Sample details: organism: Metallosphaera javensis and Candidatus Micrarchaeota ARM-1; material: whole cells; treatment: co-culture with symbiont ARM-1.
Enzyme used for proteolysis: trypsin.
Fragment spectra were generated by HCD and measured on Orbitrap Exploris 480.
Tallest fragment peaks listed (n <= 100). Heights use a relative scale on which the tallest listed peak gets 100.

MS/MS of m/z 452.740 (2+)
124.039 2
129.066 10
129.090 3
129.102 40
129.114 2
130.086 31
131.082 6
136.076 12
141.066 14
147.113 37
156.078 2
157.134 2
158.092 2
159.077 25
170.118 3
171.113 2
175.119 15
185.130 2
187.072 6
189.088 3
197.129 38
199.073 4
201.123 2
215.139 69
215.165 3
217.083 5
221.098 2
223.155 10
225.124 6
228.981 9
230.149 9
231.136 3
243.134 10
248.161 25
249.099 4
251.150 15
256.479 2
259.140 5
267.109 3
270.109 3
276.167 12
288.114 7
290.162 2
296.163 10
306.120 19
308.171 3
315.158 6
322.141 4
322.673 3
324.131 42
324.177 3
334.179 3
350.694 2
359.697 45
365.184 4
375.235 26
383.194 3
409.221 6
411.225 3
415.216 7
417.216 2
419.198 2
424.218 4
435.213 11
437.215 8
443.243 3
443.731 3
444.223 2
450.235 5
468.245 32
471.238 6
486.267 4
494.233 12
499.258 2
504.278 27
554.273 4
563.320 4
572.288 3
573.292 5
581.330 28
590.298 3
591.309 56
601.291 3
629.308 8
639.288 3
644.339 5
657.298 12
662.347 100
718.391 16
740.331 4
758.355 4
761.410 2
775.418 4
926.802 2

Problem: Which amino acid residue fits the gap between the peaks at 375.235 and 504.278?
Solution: Spacing 129.043 -> glutamate (E), residue mass 129.043.

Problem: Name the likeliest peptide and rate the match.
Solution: EIASEVTR
Reliability: secure, 99%

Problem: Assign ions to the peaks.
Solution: 129.11 is Imm-R | 158.09 is y1-NH3 | 175.12 is y1 | 215.14 is a2 | 225.12 is b2-H2O | 243.13 is b2 | 259.14 is y2-NH3 | 276.17 is y2 | 322.67 is y6-H2O^2 | 375.24 is y3 | 383.19 is b4-H2O | 443.73 is prec-H2O^2 | 444.22 is prec-NH3^2 | 486.27 is y4-H2O | 504.28 is y4 | 591.31 is y5 | 629.31 is b6 | 644.34 is y6-H2O | 662.35 is y6

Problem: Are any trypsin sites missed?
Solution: No site was missed.

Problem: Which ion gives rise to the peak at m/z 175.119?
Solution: At m/z 175.119: y1, corresponding to the last residue (R), charge 1+.